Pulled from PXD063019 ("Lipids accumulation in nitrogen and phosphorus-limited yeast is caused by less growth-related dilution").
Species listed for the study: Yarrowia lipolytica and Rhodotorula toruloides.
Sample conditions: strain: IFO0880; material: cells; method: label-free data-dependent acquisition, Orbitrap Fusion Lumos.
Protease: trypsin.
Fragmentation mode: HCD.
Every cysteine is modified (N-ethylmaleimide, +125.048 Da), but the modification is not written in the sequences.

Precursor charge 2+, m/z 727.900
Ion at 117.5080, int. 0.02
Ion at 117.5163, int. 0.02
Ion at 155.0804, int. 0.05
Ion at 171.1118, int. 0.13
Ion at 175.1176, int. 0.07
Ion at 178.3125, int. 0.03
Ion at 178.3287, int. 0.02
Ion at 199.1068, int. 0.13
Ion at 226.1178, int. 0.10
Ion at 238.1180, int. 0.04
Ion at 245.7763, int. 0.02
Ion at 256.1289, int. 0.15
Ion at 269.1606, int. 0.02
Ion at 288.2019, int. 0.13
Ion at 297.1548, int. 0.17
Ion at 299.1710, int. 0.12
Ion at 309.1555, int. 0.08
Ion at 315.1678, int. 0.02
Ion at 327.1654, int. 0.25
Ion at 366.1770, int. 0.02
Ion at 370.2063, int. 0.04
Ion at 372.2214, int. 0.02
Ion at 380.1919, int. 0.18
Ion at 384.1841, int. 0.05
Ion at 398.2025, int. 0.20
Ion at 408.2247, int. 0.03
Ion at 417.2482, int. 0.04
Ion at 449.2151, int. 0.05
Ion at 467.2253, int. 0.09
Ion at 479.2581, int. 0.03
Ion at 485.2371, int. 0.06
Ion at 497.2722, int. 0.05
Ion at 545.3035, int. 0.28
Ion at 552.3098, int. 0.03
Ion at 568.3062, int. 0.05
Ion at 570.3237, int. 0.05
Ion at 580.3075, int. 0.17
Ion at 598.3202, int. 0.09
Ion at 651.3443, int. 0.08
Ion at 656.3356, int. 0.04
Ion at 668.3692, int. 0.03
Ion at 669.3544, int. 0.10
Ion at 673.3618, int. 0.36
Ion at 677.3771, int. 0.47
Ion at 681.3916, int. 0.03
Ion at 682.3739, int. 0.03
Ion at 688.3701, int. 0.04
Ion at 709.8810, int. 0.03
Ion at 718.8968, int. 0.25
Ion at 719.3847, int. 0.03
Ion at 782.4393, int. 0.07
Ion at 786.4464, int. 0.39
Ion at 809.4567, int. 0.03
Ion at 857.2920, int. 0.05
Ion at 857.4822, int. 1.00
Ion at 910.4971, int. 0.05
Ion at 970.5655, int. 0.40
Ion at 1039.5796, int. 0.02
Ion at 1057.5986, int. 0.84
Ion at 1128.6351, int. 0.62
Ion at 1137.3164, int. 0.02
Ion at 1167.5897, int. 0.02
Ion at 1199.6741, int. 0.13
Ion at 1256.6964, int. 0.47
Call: TPGAASIAIQGAEIR
Estimated probability: 99%
Formula: C62H107N19O21 | Theoretical neutral mass: 1453.7889 Da | Matched intensity: 93% | Bonds covered: 13 of 14 | Observed mass: 1453.785 Da
Fragment matches:
PG internal	155.0804
a2	171.1118
y1	175.1176
b2	199.1068
PGA internal	226.1178
b3-H2O	238.1180
b3	256.1289
y2	288.2019
PGAA internal	297.1548
a4	299.1710
b4-H2O	309.1555
b4	327.1654
a5	370.2063
b5-H2O	380.1919
PGAAS internal	384.1841
b5	398.2025
y3	417.2482
b6-H2O	467.2253
b6	485.2371
PGAASI internal	497.2722
y5	545.3035
a7	570.3237
b7-H2O	580.3075
b7	598.3202
b8-H2O	651.3443
y6-NH3	656.3356
y14-H2O 2+	668.3692
b8	669.3544
y6	673.3618
y14 2+	677.3771
precursor-H2O 2+	718.8968
precursor-NH3 2+	719.3847
b9	782.4393
y7	786.4464
y8	857.4822
b10	910.4971
y9	970.5655
y10-H2O	1039.5796
y10	1057.5986
y11	1128.6351
b13	1167.5897
y12	1199.6741
y13	1256.6964